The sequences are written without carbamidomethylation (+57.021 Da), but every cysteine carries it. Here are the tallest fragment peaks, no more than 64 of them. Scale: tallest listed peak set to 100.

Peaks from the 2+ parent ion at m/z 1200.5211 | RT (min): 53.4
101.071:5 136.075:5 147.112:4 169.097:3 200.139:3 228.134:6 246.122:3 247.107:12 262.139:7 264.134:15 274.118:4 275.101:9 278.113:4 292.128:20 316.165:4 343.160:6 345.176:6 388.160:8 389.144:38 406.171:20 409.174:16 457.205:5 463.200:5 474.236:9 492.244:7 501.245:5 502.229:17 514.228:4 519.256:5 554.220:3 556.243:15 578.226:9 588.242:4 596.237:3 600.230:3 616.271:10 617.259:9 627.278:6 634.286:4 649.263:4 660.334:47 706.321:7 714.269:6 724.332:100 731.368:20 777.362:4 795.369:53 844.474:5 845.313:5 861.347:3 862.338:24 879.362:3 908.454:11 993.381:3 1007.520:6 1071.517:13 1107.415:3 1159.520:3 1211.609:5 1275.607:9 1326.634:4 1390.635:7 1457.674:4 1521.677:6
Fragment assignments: 147.11 (y1 +K), 262.14 (y2 +D), 409.17 (y3 +M[Oxidation]), 556.24 (y4 +F), 627.28 (y5 +A), 724.33 (y6 +P), 795.37 (y7 +A), 908.45 (y8 +I), 1071.52 (y9 +Y), 1275.61 (y11 +GF), 1390.64 (y12 +D), 1521.68 (y13 +M), 292.13 (b2 +QY), 406.17 (b3 +N), 519.26 (b4 +L), 634.29 (b5 +D), 879.36 (b7 +NM), 345.18 (y3-CH4SO), 492.24 (y4-CH4SO), 660.33 (y6-CH4SO), 706.32 (y6-H2O), 731.37 (y7-CH4SO), 777.36 (y7-H2O), 1007.52 (y9-CH4SO), 1211.61 (y11-CH4SO), 1326.63 (y12-CH4SO), 1457.67 (y13-CH4SO), 274.12 (b2-H2O), 275.10 (b2-NH3), 388.16 (b3-H2O), 389.14 (b3-NH3), 501.25 (b4-H2O), 502.23 (b4-NH3), 616.27 (b5-H2O), 617.26 (b5-NH3), 861.35 (b7-H2O), 862.34 (b7-NH3), 993.38 (b8-NH3), 1107.42 (b9-H2O), 101.07 (a1), 264.13 (a2), 169.10 (int AP), 200.14 (int NL-CO), 228.13 (int NL), 278.11 (int YN), 316.17 (int PAF), 343.16 (int NLD), 457.21 (int NLDN), 463.20 (int PAFM[Oxidation]), 578.23 (int PAFM[Oxidation]D), 136.08 (Imm-Y)
Proposed peptides: {"QYNLDNMMDGFYIAPAFM[Oxidation]DK": "confident"}
Calculated monoisotopic mass: 2399.0272 Da
Backbone bonds with an ion: 16 of 19
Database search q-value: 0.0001

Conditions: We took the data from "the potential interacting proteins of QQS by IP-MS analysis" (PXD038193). This sample is of Arabidopsis thaliana origin. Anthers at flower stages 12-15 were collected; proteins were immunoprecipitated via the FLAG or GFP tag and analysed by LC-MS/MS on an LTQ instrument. Sample conditions: material: anthers; time: flower stage 12-15; genotype: QQS overexpression (35S:QQS-Flag); extract: anti-FLAG immunoprecipitation. Protein cleavage by trypsin. Mass spectrometer LTQ, fragmentation HCD.